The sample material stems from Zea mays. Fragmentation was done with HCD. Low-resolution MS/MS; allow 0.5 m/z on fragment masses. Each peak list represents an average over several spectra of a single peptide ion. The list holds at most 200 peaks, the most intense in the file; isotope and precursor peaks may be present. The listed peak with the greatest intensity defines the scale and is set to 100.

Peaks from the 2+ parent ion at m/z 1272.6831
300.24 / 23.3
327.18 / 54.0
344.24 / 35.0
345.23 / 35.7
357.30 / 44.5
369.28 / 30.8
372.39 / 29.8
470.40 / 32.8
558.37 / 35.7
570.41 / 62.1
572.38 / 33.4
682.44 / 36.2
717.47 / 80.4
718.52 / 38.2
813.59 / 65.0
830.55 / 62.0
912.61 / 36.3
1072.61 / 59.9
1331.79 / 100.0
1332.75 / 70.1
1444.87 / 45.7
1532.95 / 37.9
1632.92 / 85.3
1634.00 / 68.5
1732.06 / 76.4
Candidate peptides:
1) LLQSGASGVVTSLAGMELLNDDLIK | 90%
Chemical formula: C110H190N28O38S | Share of listed intensity explained: 73% | Bond coverage: 8 of 24
Fragment ions: y12 at 1331.79, y15 at 1632.92, y6 at 717.47, y16 at 1732.06, y12 iso1 at 1332.75, y15 iso1 at 1634.00, b9 at 813.59, b6 at 570.41, y7 at 830.55, y9 at 1072.61, a3 at 327.18, y13 at 1444.87, y6 iso1 at 718.52, b10 at 912.61, y4-H2O at 470.40